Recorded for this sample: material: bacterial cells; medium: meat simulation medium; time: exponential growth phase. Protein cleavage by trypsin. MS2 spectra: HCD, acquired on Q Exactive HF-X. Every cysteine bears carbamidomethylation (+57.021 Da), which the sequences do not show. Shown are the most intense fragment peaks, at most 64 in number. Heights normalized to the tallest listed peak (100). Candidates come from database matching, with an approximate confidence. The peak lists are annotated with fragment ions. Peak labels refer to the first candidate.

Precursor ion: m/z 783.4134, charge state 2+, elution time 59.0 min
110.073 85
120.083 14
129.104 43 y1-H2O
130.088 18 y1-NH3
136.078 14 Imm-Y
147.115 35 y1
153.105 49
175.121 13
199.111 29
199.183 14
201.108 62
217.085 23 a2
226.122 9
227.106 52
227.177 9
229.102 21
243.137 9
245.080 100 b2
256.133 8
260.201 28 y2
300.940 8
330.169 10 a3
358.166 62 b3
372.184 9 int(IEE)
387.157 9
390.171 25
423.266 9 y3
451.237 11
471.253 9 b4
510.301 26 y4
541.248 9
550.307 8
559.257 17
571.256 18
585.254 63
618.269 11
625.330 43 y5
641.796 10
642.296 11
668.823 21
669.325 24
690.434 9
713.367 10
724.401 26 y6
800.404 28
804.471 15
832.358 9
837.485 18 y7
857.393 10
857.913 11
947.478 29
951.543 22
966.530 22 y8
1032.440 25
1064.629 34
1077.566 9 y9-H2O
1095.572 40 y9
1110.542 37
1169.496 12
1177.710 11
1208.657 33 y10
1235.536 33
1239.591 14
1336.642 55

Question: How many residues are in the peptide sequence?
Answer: A total of 13 residues.

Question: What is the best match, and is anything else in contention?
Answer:
1) DEIIEELVN(deam)SYLK: very high

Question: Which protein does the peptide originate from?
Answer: UPF0297 protein BTBSAS_110044 (yrzL, A0A2X0QDE3, Brochothrix thermosphacta), residues 72 to 84; the same sequence is also encoded elsewhere (other genes: 1).